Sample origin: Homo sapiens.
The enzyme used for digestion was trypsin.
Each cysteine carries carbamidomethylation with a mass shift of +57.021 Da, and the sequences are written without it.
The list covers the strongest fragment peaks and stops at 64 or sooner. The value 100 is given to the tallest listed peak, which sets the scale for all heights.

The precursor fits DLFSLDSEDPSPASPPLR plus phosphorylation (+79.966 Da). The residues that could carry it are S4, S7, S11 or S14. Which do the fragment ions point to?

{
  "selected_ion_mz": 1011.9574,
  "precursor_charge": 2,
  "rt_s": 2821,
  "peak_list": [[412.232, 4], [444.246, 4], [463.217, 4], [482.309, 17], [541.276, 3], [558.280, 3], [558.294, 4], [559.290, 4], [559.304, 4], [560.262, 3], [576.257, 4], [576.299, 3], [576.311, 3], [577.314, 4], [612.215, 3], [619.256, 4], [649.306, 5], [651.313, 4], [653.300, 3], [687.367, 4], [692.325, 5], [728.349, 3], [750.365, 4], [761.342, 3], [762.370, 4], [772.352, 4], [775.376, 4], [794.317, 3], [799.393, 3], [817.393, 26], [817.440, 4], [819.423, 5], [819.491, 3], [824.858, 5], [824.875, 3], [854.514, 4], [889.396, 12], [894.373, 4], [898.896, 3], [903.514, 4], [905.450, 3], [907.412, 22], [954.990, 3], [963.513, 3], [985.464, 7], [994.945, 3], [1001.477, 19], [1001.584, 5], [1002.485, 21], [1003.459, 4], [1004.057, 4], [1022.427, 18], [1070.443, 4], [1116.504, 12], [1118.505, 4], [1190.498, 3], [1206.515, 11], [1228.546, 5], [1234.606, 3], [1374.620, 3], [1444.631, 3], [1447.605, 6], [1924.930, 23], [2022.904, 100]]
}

S14 fits y5 at 649.306, y7 at 817.393 and b11 at 1206.515; the alternative, S11, fails to. The evidence from y7 at 817.393, y9 at 1001.477 and b9 at 1022.427 fits S14 and not S7. Ion evidence (y7 at 817.393, y9 at 1001.477 and b9 at 1022.427) fits S14, not S4. The modification is on S14: DLFSLDSEDPSPAS(ph)PPLR.

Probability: 0.99
Marked peaks: 482.309 y4 | 649.306 y5 | 817.393 y7 | 1001.477 y9 | 1116.504 y10 | 1447.605 y13 | 463.217 b4 | 576.299 b5 | 1022.427 b9 | 1206.515 b11 | 799.393 y7-H2O | 1234.606 y12-H3PO4 | 775.376 y15-H3PO4(2+) | 905.450 y17-H3PO4(2+) | 558.294 b5-H2O | 889.396 b8-H2O | 2022.904 parent | 1002.485 y9 M+1